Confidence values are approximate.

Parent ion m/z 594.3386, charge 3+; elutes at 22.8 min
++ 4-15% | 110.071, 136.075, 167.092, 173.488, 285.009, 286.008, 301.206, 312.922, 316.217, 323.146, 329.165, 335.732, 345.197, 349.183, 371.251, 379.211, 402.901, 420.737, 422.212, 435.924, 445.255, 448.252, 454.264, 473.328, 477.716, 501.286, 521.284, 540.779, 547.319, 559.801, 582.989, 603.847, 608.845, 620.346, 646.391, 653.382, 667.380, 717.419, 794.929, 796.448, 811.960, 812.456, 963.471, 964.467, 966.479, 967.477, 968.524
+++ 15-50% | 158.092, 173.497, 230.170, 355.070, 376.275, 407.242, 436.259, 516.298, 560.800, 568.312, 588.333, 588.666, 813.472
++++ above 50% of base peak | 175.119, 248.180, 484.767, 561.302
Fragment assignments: 175.119: y1; 349.183: y3; 448.252: y4; 547.319: y5; 646.391: y6; 420.737: y7²⁺; 968.524: y9; 484.767: y9²⁺; 813.472: b5; 407.242: b5²⁺; 568.312: b8²⁺; 667.380: b10²⁺; 158.092: y1-NH3; 796.448: b5-NH3; 559.801: b8-NH3²⁺; 608.845: b9-H2O²⁺; 588.333: precursor-H2O³⁺; 588.666: precursor-NH3³⁺; 323.146: int(GAH[Carbamidomethyl]); 422.212: int(GAH[Carbamidomethyl]V); 110.071: immonium H; 230.170: tag ion
Proposed peptides:
#1 [TMT6plex]-RLAQDGAH[Carbamidomethyl]VVVSSR 90%
Molecular formula: C72[13C]4H130N25[15N]O23
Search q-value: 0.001
Observed mass: 1779.994 Da
Stretches of unproven order: R1-D5, G6-A7

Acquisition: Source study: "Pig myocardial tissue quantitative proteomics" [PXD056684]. Organism(s): Sus scrofa domesticus. Recorded for this sample: strain: Large White; material: myocardial tissue. Proteolysis: trypsin. MS2 spectra: HCD, acquired on Orbitrap Fusion.